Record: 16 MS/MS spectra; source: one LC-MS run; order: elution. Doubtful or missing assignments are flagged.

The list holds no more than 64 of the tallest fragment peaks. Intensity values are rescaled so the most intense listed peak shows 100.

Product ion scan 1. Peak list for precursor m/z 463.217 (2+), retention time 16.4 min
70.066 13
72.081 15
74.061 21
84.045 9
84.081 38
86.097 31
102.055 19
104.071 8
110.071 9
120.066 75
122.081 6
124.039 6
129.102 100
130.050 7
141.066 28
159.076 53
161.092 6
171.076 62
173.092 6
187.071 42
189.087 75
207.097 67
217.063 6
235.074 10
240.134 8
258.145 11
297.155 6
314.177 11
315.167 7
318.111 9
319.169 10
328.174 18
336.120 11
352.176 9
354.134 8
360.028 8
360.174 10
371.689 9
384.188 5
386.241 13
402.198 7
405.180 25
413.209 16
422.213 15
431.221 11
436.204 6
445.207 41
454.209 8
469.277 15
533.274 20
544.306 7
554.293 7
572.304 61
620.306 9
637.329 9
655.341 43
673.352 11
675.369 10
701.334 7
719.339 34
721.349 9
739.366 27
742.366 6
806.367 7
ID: GEKSGLM[+15.9949]ST (0.99)
Mods: oxidation on M7
Labelled peaks:
* 120.066 = y1
* 207.097 = y2
* 354.134 = y3
* 739.366 = y7
* 187.071 = b2
* 315.167 = b3
* 402.198 = b4
* 572.304 = b6
* 719.339 = b7
* 360.174 = b7^2
* 806.367 = b8
* 102.055 = y1-H2O
* 189.087 = y2-H2O
* 336.120 = y3-H2O
* 675.369 = y7-CH4SO
* 721.349 = y7-H2O
* 297.155 = b3-H2O
* 384.188 = b4-H2O
* 554.293 = b6-H2O
* 655.341 = b7-CH4SO
* 701.334 = b7-H2O
* 159.076 = a2
* 544.306 = a6
* 431.221 = precursor-CH4SO^2
* 454.209 = precursor-H2O^2
* 217.063 = int. M[+15.9949]S-H2O
* 235.074 = int. M[+15.9949]S
* 240.134 = int. EK-H2O
* 258.145 = int. EK
* 386.241 = int. KSGL
* 405.180 = int. SGLM[+15.9949]
* 74.061 = immonium T
* 84.045 = immonium E-H2O
* 84.081 = immonium K-NH3
* 86.097 = immonium L/I

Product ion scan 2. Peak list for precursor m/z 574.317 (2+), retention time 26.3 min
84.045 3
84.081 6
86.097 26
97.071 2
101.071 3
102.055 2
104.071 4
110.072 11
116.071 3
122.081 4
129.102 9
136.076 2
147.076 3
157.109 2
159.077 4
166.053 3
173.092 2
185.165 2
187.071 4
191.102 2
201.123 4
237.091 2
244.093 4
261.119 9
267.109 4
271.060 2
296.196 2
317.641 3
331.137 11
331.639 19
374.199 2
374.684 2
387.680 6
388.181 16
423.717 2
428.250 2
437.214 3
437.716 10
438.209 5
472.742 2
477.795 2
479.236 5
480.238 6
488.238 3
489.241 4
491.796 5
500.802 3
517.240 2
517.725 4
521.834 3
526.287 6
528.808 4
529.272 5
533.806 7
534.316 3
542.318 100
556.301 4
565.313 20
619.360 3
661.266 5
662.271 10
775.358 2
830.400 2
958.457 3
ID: REKDRLLAM[+15.9949] (0.90)
Mods: oxidation on M9
Labelled peaks:
* 166.053 = y1
* 237.091 = y2
* 619.360 = y5
* 529.272 = b4
* 491.796 = b8^2
* 173.092 = y2-CH4SO
* 542.318 = precursor-CH4SO^2
* 565.313 = precursor-H2O^2
* 84.045 = immonium E-H2O
* 84.081 = immonium K-NH3
* 86.097 = immonium L/I
* 102.055 = immonium E

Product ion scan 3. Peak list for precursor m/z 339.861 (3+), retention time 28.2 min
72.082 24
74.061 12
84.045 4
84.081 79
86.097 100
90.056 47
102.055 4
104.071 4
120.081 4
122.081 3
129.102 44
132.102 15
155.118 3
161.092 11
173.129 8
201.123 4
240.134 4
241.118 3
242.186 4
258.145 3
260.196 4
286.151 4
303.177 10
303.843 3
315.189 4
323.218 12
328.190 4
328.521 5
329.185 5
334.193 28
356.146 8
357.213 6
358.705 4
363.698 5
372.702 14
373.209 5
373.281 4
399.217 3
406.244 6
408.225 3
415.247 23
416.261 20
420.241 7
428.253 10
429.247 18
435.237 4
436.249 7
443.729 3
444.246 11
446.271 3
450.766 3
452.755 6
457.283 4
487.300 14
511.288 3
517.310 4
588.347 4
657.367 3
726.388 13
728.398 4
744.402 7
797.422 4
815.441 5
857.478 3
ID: KERSGVSLAA (0.99)
Mods: none
Labelled peaks:
* 90.056 = y1
* 161.092 = y2
* 258.145 = b2
* 657.367 = b6
* 329.185 = b6^2
* 744.402 = b7
* 372.702 = b7^2
* 857.478 = b8
* 429.247 = b8^2
* 240.134 = b2-H2O
* 241.118 = b2-NH3
* 726.388 = b7-H2O
* 363.698 = b7-H2O^2
* 420.241 = b8-H2O^2
* 357.213 = int. GVSL
* 72.082 = immonium V
* 84.045 = immonium E-H2O
* 84.081 = immonium K-NH3
* 86.097 = immonium L/I
* 102.055 = immonium E

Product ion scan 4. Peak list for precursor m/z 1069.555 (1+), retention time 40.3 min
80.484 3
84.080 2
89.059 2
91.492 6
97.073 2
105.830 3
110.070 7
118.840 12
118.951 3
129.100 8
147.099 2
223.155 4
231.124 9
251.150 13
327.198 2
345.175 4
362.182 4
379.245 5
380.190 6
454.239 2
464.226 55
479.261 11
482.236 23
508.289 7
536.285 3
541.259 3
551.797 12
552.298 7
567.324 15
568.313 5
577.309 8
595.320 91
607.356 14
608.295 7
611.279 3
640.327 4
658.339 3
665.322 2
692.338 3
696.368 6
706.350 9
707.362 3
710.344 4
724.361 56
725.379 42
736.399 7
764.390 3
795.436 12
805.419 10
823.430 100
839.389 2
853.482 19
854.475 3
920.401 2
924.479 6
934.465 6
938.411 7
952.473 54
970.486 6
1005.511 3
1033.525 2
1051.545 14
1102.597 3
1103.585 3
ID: SEKHIEVEV (0.99)
Mods: none
Labelled peaks:
* 725.379 = y6
* 853.482 = y7
* 345.175 = b3
* 482.236 = b4
* 595.320 = b5
* 724.361 = b6
* 823.430 = b7
* 952.473 = b8
* 464.226 = b4-H2O
* 577.309 = b5-H2O
* 706.350 = b6-H2O
* 805.419 = b7-H2O
* 934.465 = b8-H2O
* 454.239 = a4
* 567.324 = a5
* 696.368 = a6
* 795.436 = a7
* 924.479 = a8
* 1051.545 = precursor-H2O
* 223.155 = int. HI-CO
* 251.150 = int. HI
* 362.182 = int. HIE-H2O
* 379.245 = int. KHI
* 380.190 = int. HIE
* 479.261 = int. HIEV
* 508.289 = int. EKHI
* 84.080 = immonium K-NH3
* 110.070 = immonium H

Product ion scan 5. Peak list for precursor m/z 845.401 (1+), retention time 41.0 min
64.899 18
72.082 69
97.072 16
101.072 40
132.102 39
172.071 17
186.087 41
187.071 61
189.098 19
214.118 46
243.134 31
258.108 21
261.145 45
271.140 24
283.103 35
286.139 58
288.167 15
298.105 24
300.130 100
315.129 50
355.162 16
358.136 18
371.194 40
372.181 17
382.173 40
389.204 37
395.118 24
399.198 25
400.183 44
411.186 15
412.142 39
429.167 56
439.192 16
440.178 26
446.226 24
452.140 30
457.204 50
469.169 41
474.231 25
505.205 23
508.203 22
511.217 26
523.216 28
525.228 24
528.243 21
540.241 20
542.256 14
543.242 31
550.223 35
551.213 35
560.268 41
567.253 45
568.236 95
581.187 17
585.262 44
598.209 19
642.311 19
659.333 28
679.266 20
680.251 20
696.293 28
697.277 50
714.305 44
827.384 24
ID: GEVNGQEL (0.99)
Mods: none
Labelled peaks:
* 132.102 = y1
* 261.145 = y2
* 389.204 = y3
* 446.226 = y4
* 560.268 = y5
* 659.333 = y6
* 187.071 = b2
* 286.139 = b3
* 400.183 = b4
* 457.204 = b5
* 585.262 = b6
* 714.305 = b7
* 243.134 = y2-H2O
* 371.194 = y3-H2O
* 542.256 = y5-H2O
* 543.242 = y5-NH3
* 642.311 = y6-NH3
* 382.173 = b4-H2O
* 439.192 = b5-H2O
* 440.178 = b5-NH3
* 567.253 = b6-H2O
* 568.236 = b6-NH3
* 696.293 = b7-H2O
* 697.277 = b7-NH3
* 827.384 = precursor-H2O
* 172.071 = int. NG
* 186.087 = int. GQ
* 214.118 = int. VN
* 258.108 = int. QE
* 271.140 = int. VNG
* 300.130 = int. NGQ
* 315.129 = int. GQE
* 399.198 = int. VNGQ
* 72.082 = immonium V
* 101.072 = immonium Q

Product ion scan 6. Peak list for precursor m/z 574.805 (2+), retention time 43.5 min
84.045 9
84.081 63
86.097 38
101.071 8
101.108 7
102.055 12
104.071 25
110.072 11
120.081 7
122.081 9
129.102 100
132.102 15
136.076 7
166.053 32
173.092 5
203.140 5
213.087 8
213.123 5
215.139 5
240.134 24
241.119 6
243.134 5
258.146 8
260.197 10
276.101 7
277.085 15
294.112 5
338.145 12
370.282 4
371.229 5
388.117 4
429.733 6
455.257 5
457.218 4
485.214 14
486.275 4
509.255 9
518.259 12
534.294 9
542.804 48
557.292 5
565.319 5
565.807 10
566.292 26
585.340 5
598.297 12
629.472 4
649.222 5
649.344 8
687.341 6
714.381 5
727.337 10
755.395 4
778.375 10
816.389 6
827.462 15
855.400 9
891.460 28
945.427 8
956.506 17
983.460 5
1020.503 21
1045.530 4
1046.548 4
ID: KELEVRM[+15.9949]DL (0.99)
Mods: oxidation on M7
Labelled peaks:
* 132.102 = y1
* 778.375 = y6
* 891.460 = y7
* 1020.503 = y8
* 258.146 = b2
* 371.229 = b3
* 509.255 = b8^2
* 585.340 = y5-CH4SO
* 714.381 = y6-CH4SO
* 827.462 = y7-CH4SO
* 956.506 = y8-CH4SO
* 240.134 = b2-H2O
* 241.119 = b2-NH3
* 101.108 = a1
* 542.804 = precursor-CH4SO^2
* 566.292 = precursor-NH3^2
* 84.045 = immonium E-H2O
* 84.081 = immonium K-NH3
* 86.097 = immonium L/I
* 102.055 = immonium E
Probable second peptide in the scan: AEHFLEQQM[+15.9949], 2+, precursor 574.76. Ions: y1 166.053, y2 294.112, b3 338.145, b4 485.214, b5 598.297, b6 727.337, b7 855.400, b8 983.460

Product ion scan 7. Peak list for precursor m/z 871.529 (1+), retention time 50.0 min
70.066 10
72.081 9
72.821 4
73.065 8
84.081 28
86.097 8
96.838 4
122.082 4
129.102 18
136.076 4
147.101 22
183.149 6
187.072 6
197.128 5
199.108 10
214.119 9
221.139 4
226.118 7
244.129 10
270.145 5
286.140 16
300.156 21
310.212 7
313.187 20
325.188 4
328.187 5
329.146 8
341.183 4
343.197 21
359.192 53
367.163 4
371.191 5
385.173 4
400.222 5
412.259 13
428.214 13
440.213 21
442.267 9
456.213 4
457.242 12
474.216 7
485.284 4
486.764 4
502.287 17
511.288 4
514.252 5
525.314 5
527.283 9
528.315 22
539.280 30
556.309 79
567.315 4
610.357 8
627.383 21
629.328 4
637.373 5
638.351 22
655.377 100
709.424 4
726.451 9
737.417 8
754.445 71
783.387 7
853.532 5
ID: KDVNVVVV (0.99)
Mods: none
Labelled peaks:
* 244.129 = b2
* 343.197 = b3
* 457.242 = b4
* 556.309 = b5
* 655.377 = b6
* 754.445 = b7
* 440.213 = b4-NH3
* 539.280 = b5-NH3
* 637.373 = b6-H2O
* 638.351 = b6-NH3
* 737.417 = b7-NH3
* 528.315 = a5
* 627.383 = a6
* 726.451 = a7
* 214.119 = int. VN
* 313.187 = int. VNV
* 329.146 = int. DVN
* 428.214 = int. DVNV
* 72.081 = immonium V
* 84.081 = immonium K-NH3

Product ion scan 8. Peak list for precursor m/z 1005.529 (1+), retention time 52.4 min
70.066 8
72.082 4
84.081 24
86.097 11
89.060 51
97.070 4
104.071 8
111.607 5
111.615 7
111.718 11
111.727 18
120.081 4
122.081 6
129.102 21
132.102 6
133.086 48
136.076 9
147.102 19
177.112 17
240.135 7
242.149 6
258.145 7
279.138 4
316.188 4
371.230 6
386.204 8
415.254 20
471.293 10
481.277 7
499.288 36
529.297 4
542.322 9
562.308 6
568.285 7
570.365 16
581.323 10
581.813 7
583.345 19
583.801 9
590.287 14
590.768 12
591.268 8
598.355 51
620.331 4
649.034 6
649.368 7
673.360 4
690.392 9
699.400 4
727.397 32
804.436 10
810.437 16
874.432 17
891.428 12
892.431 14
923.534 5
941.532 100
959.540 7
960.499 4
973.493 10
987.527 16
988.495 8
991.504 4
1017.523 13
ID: KEQIVEM[+15.9949]L (0.99)
Mods: oxidation on M7
Labelled peaks:
* 132.102 = y1
* 279.138 = y2
* 620.331 = y5
* 258.145 = b2
* 386.204 = b3
* 499.288 = b4
* 598.355 = b5
* 727.397 = b6
* 874.432 = b7
* 481.277 = b4-H2O
* 581.323 = b5-NH3
* 810.437 = b7-CH4SO
* 471.293 = a4
* 570.365 = a5
* 699.400 = a6
* 941.532 = precursor-CH4SO
* 987.527 = precursor-H2O
* 988.495 = precursor-NH3
* 72.082 = immonium V
* 84.081 = immonium K-NH3
* 86.097 = immonium L/I

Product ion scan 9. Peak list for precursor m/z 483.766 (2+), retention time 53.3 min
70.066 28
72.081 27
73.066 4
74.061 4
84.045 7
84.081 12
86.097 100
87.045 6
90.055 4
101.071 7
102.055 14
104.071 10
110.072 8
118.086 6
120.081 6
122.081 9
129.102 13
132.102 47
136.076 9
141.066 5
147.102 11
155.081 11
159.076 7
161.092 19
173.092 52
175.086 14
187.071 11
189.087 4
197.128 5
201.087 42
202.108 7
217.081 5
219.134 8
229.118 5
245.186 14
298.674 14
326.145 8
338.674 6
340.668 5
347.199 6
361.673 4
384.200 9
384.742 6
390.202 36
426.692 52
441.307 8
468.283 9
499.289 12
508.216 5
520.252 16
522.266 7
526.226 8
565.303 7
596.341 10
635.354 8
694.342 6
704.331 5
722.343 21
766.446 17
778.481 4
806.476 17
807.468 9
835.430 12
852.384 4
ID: AETSHPVLL (0.98)
Mods: none
Labelled peaks:
* 132.102 = y1
* 245.186 = y2
* 441.307 = y4
* 766.446 = y7
* 201.087 = b2
* 526.226 = b5
* 722.343 = b7
* 361.673 = b7^2
* 835.430 = b8
* 508.216 = b5-H2O
* 704.331 = b7-H2O
* 173.092 = a2
* 161.092 = int. TS-CO
* 189.087 = int. TS
* 197.128 = int. PV
* 326.145 = int. TSH
* 70.066 = immonium P
* 72.081 = immonium V
* 74.061 = immonium T
* 84.045 = immonium E-H2O
* 86.097 = immonium L/I
* 102.055 = immonium E
* 110.072 = immonium H

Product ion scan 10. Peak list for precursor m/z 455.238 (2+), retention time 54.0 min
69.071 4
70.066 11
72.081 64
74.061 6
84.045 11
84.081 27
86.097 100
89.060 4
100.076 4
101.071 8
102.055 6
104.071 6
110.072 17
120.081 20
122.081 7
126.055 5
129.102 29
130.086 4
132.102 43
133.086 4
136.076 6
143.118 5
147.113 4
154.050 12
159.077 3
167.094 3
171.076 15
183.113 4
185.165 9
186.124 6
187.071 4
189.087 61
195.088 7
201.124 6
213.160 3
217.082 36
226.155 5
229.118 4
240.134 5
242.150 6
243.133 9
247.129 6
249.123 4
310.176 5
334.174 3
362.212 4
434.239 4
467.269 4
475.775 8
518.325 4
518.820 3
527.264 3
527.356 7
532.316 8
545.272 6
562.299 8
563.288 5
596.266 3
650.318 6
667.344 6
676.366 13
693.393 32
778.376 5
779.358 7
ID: SEGKTFQL (0.90)
Mods: none
Labelled peaks:
* 132.102 = y1
* 693.393 = y6
* 217.082 = b2
* 650.318 = b6
* 778.376 = b7
* 242.150 = y2-H2O
* 243.133 = y2-NH3
* 310.176 = y5-NH3^2
* 676.366 = y6-NH3
* 189.087 = a2
* 159.077 = int. EG-CO
* 186.124 = int. GK
* 187.071 = int. EG
* 249.123 = int. TF
* 434.239 = int. GKTF
* 74.061 = immonium T
* 84.045 = immonium E-H2O
* 84.081 = immonium K-NH3
* 86.097 = immonium L/I
* 101.071 = immonium Q
* 102.055 = immonium E
* 120.081 = immonium F

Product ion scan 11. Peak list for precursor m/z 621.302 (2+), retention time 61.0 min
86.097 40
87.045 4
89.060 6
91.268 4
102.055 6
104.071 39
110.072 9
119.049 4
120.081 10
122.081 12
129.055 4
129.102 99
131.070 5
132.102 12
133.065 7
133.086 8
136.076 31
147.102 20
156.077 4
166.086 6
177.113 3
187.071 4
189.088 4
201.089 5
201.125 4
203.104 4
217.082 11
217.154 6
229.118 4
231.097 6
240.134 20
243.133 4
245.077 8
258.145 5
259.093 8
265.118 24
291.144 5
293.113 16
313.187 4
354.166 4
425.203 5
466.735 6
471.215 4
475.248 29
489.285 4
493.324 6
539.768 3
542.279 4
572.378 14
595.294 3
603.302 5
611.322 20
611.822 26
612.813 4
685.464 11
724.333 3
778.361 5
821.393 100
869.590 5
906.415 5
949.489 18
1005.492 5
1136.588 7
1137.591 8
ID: YEKPERWSF (0.99)
Mods: none
Labelled peaks:
* 166.086 = y1
* 595.294 = y4
* 724.333 = y5
* 821.393 = y6
* 949.489 = y7
* 475.248 = y7^2
* 539.768 = y8^2
* 293.113 = b2
* 466.735 = y7-NH3^2
* 265.118 = a2
* 102.055 = immonium E
* 120.081 = immonium F
* 136.076 = immonium Y

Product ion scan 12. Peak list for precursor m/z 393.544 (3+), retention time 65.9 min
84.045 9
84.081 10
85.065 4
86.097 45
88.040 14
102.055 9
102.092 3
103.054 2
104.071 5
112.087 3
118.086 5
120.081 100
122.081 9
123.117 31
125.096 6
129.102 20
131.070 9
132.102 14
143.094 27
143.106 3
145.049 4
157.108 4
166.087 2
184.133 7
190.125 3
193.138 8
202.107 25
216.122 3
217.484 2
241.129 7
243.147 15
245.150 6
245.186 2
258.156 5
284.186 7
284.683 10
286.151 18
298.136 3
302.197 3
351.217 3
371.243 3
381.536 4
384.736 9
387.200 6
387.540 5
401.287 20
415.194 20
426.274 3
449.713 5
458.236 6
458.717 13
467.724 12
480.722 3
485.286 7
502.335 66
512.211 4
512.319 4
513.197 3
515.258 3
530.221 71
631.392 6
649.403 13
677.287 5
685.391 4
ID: REEDFTRIL (0.99)
Mods: none
Labelled peaks:
* 132.102 = y1
* 245.186 = y2
* 401.287 = y3
* 502.335 = y4
* 649.403 = y5
* 286.151 = b2
* 415.194 = b3
* 530.221 = b4
* 677.287 = b5
* 467.724 = b7^2
* 631.392 = y5-H2O
* 512.211 = b4-H2O
* 513.197 = b4-NH3
* 458.717 = b7-H2O^2
* 515.258 = b8-H2O^2
* 258.156 = a2
* 387.200 = a3
* 387.540 = precursor-H2O^3
* 371.243 = int. TRI
* 84.045 = immonium E-H2O
* 86.097 = immonium L/I
* 88.040 = immonium D
* 102.055 = immonium E
* 112.087 = immonium R-NH3
* 120.081 = immonium F

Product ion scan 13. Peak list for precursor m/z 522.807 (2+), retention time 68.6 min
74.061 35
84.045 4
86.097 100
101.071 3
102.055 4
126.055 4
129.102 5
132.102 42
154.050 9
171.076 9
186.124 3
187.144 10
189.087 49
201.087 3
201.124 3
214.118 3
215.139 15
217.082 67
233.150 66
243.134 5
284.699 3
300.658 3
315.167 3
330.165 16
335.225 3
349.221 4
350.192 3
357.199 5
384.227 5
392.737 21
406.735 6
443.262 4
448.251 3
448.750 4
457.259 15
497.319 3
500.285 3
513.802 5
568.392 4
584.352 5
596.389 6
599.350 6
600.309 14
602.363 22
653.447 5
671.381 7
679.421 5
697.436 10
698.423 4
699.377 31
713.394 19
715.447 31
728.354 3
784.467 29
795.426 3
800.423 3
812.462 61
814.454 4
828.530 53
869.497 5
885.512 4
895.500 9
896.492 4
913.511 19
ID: SELIRNVTL (0.99)
Mods: none
Labelled peaks:
* 132.102 = y1
* 233.150 = y2
* 602.363 = y5
* 715.447 = y6
* 828.530 = y7
* 217.082 = b2
* 330.165 = b3
* 599.350 = b5
* 713.394 = b6
* 357.199 = b6^2
* 812.462 = b7
* 406.735 = b7^2
* 913.511 = b8
* 457.259 = b8^2
* 215.139 = y2-H2O
* 584.352 = y5-H2O
* 697.436 = y6-H2O
* 698.423 = y6-NH3
* 349.221 = y6-H2O^2
* 895.500 = b8-H2O
* 896.492 = b8-NH3
* 448.251 = b8-H2O^2
* 448.750 = b8-NH3^2
* 189.087 = a2
* 784.467 = a7
* 885.512 = a8
* 513.802 = precursor-H2O^2
* 186.124 = int. NV-CO
* 201.124 = int. VT
* 214.118 = int. NV
* 243.134 = int. EL
* 315.167 = int. NVT
* 497.319 = int. LIRN
* 74.061 = immonium T
* 84.045 = immonium E-H2O
* 86.097 = immonium L/I
* 102.055 = immonium E

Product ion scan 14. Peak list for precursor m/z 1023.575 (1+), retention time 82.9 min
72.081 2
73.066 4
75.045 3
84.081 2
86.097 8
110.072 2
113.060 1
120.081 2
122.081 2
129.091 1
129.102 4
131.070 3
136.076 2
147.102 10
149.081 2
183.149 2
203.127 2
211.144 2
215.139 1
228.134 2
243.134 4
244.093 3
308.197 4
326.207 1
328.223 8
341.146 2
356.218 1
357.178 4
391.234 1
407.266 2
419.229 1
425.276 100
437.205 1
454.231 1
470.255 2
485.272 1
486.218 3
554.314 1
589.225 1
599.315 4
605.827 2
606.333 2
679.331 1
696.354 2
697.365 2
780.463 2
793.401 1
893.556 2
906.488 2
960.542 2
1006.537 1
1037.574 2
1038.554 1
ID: IELNEPPLV (0.99)
Mods: none
Labelled peaks:
* 328.223 = y3
* 425.276 = y4
* 554.314 = y5
* 243.134 = b2
* 356.218 = b3
* 470.255 = b4
* 599.315 = b5
* 696.354 = b6
* 793.401 = b7
* 906.488 = b8
* 407.266 = y4-H2O
* 679.331 = b6-NH3
* 215.139 = a2
* 1006.537 = precursor-NH3
* 183.149 = int. PL-CO
* 211.144 = int. PL
* 228.134 = int. LN
* 244.093 = int. NE
* 308.197 = int. PPL
* 341.146 = int. NEP
* 357.178 = int. ELN
* 454.231 = int. LNEP
* 486.218 = int. ELNE
* 72.081 = immonium V
* 86.097 = immonium L/I

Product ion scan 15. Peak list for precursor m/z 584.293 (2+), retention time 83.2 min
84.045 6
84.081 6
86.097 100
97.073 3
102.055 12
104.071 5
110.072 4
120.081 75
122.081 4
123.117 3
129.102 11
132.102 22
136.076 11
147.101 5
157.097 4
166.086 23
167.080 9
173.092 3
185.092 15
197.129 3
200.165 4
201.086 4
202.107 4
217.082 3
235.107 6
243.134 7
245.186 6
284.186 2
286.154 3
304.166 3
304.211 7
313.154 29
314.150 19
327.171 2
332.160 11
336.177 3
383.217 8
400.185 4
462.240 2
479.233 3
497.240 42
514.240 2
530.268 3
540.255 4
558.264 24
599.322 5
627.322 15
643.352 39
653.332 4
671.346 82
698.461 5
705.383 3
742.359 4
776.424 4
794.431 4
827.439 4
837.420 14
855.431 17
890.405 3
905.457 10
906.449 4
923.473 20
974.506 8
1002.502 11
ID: REGNTIPSFF (0.99)
Mods: none
Labelled peaks:
* 166.086 = y1
* 313.154 = y2
* 400.185 = y3
* 497.240 = y4
* 286.154 = b2
* 558.264 = b5
* 671.346 = b6
* 336.177 = b6^2
* 855.431 = b8
* 1002.502 = b9
* 479.233 = y4-H2O
* 540.255 = b5-H2O
* 653.332 = b6-H2O
* 327.171 = b6-H2O^2
* 837.420 = b8-H2O
* 530.268 = a5
* 643.352 = a6
* 827.439 = a8
* 974.506 = a9
* 157.097 = int. PS-CO
* 167.080 = int. PS-H2O
* 185.092 = int. PS
* 235.107 = int. SF
* 314.150 = int. PSF-H2O
* 332.160 = int. PSF
* 84.045 = immonium E-H2O
* 86.097 = immonium L/I
* 102.055 = immonium E
* 120.081 = immonium F

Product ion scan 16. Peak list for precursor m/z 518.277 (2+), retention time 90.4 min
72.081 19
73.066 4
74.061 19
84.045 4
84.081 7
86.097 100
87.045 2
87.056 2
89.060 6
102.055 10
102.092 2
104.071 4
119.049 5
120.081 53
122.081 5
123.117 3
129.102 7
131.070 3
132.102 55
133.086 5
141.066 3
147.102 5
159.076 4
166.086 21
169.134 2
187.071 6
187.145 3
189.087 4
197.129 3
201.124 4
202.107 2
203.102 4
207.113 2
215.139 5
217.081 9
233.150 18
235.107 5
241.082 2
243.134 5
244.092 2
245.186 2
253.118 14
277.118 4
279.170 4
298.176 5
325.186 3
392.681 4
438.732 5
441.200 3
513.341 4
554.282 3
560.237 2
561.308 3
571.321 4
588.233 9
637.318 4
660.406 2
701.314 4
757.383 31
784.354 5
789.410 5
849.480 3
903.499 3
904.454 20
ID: GEVRLSDFL (0.70); alternatively other (0.30)
Labelled peaks:
* 132.102 = y1
* 279.170 = y2
* 849.480 = y7
* 187.071 = b2
* 757.383 = b7
* 904.454 = b8
* 159.076 = a2
* 201.124 = int. LS
* 72.081 = immonium V
* 84.045 = immonium E-H2O
* 86.097 = immonium L/I
* 102.055 = immonium E
* 120.081 = immonium F

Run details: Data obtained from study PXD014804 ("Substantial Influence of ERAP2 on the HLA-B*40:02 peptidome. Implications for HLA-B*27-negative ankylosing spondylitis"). Species: Homo sapiens. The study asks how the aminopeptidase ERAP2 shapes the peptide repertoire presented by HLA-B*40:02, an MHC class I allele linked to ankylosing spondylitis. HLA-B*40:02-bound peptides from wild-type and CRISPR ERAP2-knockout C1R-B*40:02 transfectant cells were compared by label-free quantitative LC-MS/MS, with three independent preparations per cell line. Sample conditions: strain: HMy2.C1R transfected with HLA-B*40:02; material: B lymphoblastoid cells; extract: HLA class I-bound peptides (W6/32 immunoaffinity, acid elution). No protease was used to prepare these peptides. The instrument was Q Exactive, and the fragmentation method was HCD.